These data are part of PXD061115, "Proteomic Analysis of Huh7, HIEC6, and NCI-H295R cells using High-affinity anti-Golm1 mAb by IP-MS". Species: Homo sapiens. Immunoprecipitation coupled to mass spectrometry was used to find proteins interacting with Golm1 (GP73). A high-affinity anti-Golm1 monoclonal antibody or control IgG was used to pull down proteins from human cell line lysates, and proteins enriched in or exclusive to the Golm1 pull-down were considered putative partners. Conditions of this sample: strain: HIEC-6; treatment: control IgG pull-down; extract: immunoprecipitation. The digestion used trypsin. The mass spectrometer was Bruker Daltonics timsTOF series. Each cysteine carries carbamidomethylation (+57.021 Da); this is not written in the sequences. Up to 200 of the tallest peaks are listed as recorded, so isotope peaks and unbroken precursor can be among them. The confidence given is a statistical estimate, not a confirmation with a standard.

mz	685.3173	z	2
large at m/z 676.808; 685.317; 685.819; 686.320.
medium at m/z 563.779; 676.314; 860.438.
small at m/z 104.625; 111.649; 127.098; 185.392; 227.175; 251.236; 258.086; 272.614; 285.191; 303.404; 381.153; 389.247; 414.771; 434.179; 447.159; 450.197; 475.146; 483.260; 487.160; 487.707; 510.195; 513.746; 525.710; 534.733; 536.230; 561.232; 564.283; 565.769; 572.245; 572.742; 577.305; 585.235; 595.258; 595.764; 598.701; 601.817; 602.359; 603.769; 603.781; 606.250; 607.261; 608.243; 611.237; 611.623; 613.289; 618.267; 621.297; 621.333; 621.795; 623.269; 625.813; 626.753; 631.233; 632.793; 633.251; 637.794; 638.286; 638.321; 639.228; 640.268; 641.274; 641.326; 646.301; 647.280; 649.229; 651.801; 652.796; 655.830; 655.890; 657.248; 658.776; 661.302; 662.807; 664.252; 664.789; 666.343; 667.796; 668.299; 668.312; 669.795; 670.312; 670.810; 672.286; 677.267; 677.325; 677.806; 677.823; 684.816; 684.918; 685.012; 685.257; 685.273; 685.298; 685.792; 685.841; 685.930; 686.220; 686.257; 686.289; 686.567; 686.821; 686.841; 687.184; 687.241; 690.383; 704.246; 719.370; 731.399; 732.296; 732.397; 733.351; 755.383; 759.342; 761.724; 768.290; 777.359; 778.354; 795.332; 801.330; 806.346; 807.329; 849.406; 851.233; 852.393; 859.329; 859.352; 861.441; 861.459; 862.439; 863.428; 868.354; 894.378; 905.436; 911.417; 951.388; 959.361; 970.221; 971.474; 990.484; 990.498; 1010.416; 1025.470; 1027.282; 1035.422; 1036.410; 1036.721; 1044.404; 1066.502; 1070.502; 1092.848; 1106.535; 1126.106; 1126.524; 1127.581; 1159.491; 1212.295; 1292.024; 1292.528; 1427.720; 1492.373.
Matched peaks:
389.247 → y3 +TLR
602.359 → y5 +VN
731.399 → y6 +E
860.438 → y7 +E
563.779 → y9^2 +HE
381.153 → b3 +[Acetyl]-SNH
510.195 → b4 +E
639.228 → b5 +E
768.290 → b6 +E
434.179 → b7^2 +V
971.474 → y8-H2O
676.314 → precursor-H2O^2
676.808 → precursor-NH3^2
685.317 → precursor^2
564.283 → y9^2 isotope
685.819 → precursor^2 isotope
732.397 → y6 isotope
861.441 → y7 isotope
862.439 → y7 2nd isotope
Proposed peptide: [Acetyl]-SNHEEEVNTLR [about even, 50%]